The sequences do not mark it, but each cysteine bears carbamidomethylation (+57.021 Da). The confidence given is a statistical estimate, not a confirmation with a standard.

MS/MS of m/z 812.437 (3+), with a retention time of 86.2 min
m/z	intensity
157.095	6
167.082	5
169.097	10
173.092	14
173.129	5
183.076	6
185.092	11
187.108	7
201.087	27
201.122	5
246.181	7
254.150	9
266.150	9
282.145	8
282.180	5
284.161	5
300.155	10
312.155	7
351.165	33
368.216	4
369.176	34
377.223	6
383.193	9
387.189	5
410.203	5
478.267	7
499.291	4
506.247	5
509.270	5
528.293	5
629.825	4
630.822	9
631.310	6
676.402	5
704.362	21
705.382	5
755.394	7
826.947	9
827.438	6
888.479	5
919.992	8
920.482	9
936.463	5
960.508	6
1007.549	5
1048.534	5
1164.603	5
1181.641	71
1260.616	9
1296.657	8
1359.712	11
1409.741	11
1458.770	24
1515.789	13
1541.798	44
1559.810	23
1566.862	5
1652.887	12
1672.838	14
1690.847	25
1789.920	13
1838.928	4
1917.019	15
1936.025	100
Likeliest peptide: EAVSIPSVSGVIDHRPDVVTMVK
Certainty: very strong
Modifications: none | Chemical formula: C106H179N29O34S | Explained intensity: 55% | Cleavages seen: 14 of 22 | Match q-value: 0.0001 | From protein: Peptidase M20 dimerisation domain-containing protein (g.19007, A0A1B6EJU9) | Measured neutral mass: 2434.289 Da | Stretches of unproven order: E1-A2, S7-V8, S9-V11, H14-R15, P16-D17, V22-K23
Fragment assignments:
mz,ion
246.181,y2
377.223,y3
478.267,y4
676.402,y6
888.479,y8
1181.641,y10
1296.657,y11
1409.741,y12
705.382,y12 2+
1652.887,y15
826.947,y15 2+
919.992,y17 2+
1936.025,y18
201.087,b2
300.155,b3
387.189,b4
1164.603,y10-NH3
183.076,b2-H2O
282.145,b3-H2O
369.176,b4-H2O
173.092,a2
157.095,GV internal
167.082,PS-H2O internal
169.097,VS-H2O internal
173.129,SI-CO internal
185.092,PS internal
187.108,VS internal
201.122,SI internal
266.150,PSV-H2O internal
284.161,PSV internal
312.155,PDV internal
506.247,DHRP internal

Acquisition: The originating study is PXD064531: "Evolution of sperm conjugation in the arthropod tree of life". Experimental condition: organism: Cuerna striata; material: spermatostyles (pooled from several males); extract: SDS-PAGE gel slice, in-gel tryptic digest; fraction: gel slice 3. The enzyme used for digestion was trypsin. Note that the instrument was Orbitrap Fusion Lumos.